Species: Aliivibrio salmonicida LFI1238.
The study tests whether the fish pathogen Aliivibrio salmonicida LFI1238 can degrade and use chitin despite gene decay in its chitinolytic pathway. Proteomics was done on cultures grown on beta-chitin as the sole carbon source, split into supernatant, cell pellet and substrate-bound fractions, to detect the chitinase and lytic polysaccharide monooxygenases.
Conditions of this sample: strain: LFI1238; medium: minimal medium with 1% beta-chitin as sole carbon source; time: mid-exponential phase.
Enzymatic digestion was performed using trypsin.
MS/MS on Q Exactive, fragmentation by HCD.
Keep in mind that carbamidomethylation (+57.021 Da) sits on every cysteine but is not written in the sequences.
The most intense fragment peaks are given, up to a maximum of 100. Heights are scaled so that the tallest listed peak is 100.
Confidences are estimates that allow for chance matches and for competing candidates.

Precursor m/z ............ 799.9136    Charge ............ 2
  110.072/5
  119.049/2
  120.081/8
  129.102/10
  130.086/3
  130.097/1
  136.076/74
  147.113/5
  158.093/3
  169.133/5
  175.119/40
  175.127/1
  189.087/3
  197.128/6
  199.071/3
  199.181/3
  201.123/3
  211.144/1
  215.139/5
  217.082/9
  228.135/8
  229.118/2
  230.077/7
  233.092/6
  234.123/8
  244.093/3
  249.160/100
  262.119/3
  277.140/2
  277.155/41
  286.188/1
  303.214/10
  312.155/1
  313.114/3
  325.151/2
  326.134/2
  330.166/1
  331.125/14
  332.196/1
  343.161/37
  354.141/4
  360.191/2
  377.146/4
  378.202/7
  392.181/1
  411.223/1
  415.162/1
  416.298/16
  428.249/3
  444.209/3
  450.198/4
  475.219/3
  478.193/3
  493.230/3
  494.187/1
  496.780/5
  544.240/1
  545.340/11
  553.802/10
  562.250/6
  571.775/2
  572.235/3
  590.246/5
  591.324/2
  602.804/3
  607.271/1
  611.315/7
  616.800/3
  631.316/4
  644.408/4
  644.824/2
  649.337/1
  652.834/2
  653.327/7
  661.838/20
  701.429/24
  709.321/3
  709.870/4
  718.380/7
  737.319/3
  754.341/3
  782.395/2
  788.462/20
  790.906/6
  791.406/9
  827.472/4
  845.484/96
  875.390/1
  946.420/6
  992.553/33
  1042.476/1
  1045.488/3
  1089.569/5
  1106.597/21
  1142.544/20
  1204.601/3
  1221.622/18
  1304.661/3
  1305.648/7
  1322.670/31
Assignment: YLTDNFGSGVELKR - very strong
Mods: none
Chemical formula: C71H111N19O23
Theoretical neutral mass: 1597.8100 Da
Intensity explained: 82%
Cleavages seen: 13 of 13
Protein's organism: Aliivibrio salmonicida
Observed mass: 1597.813 Da
Assignments: y1 +R = 175.119, y2 +K = 303.214, y3 +L = 416.298, y4 +E = 545.340, y5 +V = 644.408, y6 +G = 701.429, y7 +S = 788.462, y8 +G = 845.484, y9 +F = 992.553, y9 2+ = 496.780, y10 +N = 1106.597, y10 2+ = 553.802, y11 +D = 1221.622, y11 2+ = 611.315, y12 +T = 1322.670, y12 2+ = 661.838, y13 2+ +L = 718.380, b2 +YL = 277.155, b3 +T = 378.202, b4 +D = 493.230, b5 +N = 607.271, b6 +F = 754.341, y1-NH3 = 158.093, y2-NH3 = 286.188, y8-H2O = 827.472, y10-NH3 = 1089.569, y11-NH3 = 1204.601, y11-NH3 2+ = 602.804, y12-H2O = 1304.661, y12-NH3 = 1305.648, y12-H2O 2+ = 652.834, y12-NH3 2+ = 653.327, y13-NH3 2+ = 709.870, b3-H2O = 360.191, b4-H2O = 475.219, b5-NH3 = 590.246, b6-NH3 = 737.319, a2 = 249.160, prec-H2O 2+ = 790.906, prec-NH3 2+ = 791.406, internal TD-CO = 189.087, internal LT-H2O = 197.128, internal TD-H2O = 199.071, internal VE-CO = 201.123, internal LT = 215.139, internal TD = 217.082, internal VE = 229.118, internal DN = 230.077, internal NF-CO = 234.123, internal NF = 262.119, internal LTD-H2O = 312.155, internal TDN-H2O = 313.114, internal LTD = 330.166, internal TDN = 331.125, internal DNF = 377.146, internal LTDN = 444.209, internal TDNF = 478.193, imm(F) = 120.081, imm(Y) = 136.076